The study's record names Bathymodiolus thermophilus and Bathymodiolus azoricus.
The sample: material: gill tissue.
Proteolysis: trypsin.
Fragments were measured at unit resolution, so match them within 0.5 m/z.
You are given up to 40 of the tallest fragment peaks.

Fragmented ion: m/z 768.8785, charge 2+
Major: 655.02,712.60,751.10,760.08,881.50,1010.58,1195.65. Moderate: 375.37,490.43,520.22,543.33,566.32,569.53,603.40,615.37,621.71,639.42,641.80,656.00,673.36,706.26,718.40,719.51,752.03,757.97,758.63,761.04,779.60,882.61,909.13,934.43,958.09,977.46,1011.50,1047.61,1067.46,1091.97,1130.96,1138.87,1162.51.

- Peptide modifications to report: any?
  No, there is none to report.

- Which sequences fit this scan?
  IDLGQEYDIDSIR
Certainty: near certain

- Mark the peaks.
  {"y3 +SIR": 375.37, "y4 +D": 490.43, "y5 +I": 603.40, "y6 +D": 718.40, "y7 +Y": 881.50, "y8 +E": 1010.58, "y10 +GQ": 1195.65, "y11²⁺ +L": 655.02, "y12²⁺ +D": 712.60, "b8": 934.43, "b9 +I": 1047.61, "b10 +D": 1162.51, "b6-NH3": 639.42, "prec-H2O²⁺": 760.08, "y6+i": 719.51, "y7+i": 882.61, "y8+i": 1011.50}

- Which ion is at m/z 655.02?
  m/z 655.02 is labelled y11²⁺, which refers to the last 11 residues (LGQEYDIDSIR), charge 2+.

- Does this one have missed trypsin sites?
  Missed cleavages: none.

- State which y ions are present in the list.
  y3, y4, y5, y6, y7, y8, y10, y11 and y12.

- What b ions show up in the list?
  b8, b9 and b10.